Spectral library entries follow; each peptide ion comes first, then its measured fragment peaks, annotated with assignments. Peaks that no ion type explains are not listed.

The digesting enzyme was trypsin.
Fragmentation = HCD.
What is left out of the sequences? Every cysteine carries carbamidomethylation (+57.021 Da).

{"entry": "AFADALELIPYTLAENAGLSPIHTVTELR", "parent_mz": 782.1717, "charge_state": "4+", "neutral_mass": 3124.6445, "peaks": {"219.113": [40, "b2"], "233.129": [50, "internal PY-CO"], "243.134": [28, "internal LE"], "261.123": [38, "internal PY"], "288.203": [35, "y2"], "314.172": [27, "internal ALE"], "344.161": [49, "internal PYT-H2O"], "362.171": [57, "internal PYT"], "533.310": [36, "y9^2"], "576.824": [41, "y10^2"], "617.360": [25, "y5"], "661.875": [61, "y12^2"], "697.393": [29, "y13^2"], "718.331": [27, "b7"], "718.414": [42, "y6"], "754.426": [27, "y14^2"], "818.945": [26, "y15^2"], "831.428": [60, "b8"], "854.463": [45, "y16^2"], "855.468": [95, "y7"], "944.511": [27, "b9"], "961.531": [33, "y18^2"], "1065.608": [100, "y9"], "1091.578": [55, "y20^2"], "1152.638": [82, "y10"], "1322.746": [36, "y12"]}}
How sure: near certain